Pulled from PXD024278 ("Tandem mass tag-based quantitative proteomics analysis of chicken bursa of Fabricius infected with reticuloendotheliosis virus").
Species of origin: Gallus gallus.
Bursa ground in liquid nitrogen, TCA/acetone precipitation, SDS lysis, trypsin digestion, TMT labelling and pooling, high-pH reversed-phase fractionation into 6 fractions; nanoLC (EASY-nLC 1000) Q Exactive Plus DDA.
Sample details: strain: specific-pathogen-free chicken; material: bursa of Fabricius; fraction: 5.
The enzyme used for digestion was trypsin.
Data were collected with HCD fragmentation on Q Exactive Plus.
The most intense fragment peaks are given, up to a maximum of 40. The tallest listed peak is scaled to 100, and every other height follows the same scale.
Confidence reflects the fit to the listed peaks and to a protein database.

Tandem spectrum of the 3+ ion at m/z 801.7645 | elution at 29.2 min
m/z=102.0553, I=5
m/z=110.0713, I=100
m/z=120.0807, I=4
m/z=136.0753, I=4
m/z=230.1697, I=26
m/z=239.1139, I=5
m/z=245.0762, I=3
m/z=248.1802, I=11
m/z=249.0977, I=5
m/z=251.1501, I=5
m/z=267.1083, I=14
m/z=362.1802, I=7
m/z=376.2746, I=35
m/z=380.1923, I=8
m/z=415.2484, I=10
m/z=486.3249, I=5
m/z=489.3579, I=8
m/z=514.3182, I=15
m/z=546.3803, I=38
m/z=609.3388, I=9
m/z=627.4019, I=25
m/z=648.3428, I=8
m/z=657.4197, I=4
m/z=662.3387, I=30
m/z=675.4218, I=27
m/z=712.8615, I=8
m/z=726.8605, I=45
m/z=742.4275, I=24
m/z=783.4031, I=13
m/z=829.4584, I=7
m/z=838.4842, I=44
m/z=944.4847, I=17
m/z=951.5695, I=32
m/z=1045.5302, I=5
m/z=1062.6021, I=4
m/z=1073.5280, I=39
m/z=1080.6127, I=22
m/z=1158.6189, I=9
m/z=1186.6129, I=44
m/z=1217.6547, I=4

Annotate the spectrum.
102.0553 is imm(E) | 110.0713 is imm(H) | 136.0753 is imm(Y) | 230.1697 is whole tag | 239.1139 is internal HE-CO | 245.0762 is internal DE | 249.0977 is internal HE-H2O | 251.1501 is internal LH | 267.1083 is internal HE | 362.1802 is internal ELH-H2O | 376.2746 is y1 | 380.1923 is internal ELH | 415.2484 is b2 | 486.3249 is a3 | 489.3579 is y2 | 514.3182 is b3 | 546.3803 is y3 | 609.3388 is y8²⁺ | 627.4019 is b4 | 662.3387 is b10²⁺ | 675.4218 is y4 | 726.8605 is b11²⁺ | 742.4275 is b5 | 783.4031 is b12²⁺ | 829.4584 is b6 | 838.4842 is y5 | 944.4847 is b7 | 951.5695 is y6 | 1045.5302 is a8 | 1062.6021 is y7-H2O | 1073.5280 is b8 | 1080.6127 is y7 | 1158.6189 is a9 | 1186.6129 is b9

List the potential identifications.
1. (tmt)-GQVLN(deam)SDELHELYEGLK(tmt), probability 99%